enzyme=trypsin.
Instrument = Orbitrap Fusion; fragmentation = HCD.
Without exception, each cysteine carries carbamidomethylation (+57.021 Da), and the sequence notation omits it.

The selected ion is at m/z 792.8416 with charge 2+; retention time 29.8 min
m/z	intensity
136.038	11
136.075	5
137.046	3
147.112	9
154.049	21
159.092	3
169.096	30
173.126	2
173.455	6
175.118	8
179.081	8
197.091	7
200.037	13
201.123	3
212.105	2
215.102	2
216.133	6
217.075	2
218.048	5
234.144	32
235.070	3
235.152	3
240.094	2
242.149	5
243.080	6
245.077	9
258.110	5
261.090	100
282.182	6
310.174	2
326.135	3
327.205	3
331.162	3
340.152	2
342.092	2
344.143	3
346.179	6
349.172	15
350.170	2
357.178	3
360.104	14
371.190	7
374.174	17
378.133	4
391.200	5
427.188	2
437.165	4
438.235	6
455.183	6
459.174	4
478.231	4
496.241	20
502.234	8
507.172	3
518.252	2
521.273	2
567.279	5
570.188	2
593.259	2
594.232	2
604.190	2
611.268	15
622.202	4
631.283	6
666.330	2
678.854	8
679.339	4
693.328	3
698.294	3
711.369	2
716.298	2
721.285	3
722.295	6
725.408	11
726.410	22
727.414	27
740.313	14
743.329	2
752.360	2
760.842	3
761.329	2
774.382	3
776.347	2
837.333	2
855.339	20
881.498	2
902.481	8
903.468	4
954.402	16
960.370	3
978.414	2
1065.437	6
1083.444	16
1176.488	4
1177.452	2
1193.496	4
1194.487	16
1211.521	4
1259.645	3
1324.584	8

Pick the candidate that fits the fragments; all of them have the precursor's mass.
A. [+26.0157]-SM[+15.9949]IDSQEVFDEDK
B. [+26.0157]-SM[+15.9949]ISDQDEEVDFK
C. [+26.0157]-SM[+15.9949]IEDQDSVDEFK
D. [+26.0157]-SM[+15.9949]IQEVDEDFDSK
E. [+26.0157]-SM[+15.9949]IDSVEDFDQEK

It's D: [+26.0157]-SM[+15.9949]IQEVDEDFDSK.

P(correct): 90%
Ion assignments: 147.112 y1, 197.091 b2-CH4SO, 215.102 internal VD, 216.133 y2-H2O, 234.144 y2, 242.149 internal IQ, 243.080 b2-H2O, 245.077 internal DE, 258.110 internal QE, 261.090 b2, 310.174 b3-CH4SO, 326.135 internal EVD-H2O, 331.162 y3-H2O, 342.092 internal DED-H2O, 344.143 internal EVD, 346.179 a3, 349.172 y3, 357.178 internal QEV, 360.104 internal DED, 371.190 internal IQE, 374.174 b3, 378.133 internal DFD, 438.235 b4-CH4SO, 459.174 internal VDED, 478.231 y4-H2O, 496.241 y4, 502.234 b4, 507.172 internal DEDF, 567.279 b5-CH4SO, 593.259 y5-H2O, 594.232 y5-NH3, 611.268 y5, 631.283 b5, 722.295 y6-H2O, 740.313 y6, 760.842 prec-CH4SO++, 837.333 y7-H2O, 855.339 y7, 954.402 y8, 1065.437 y9-H2O, 1083.444 y9, 1193.496 y10-H2O, 1194.487 y10-NH3, 1211.521 y10, 1324.584 y11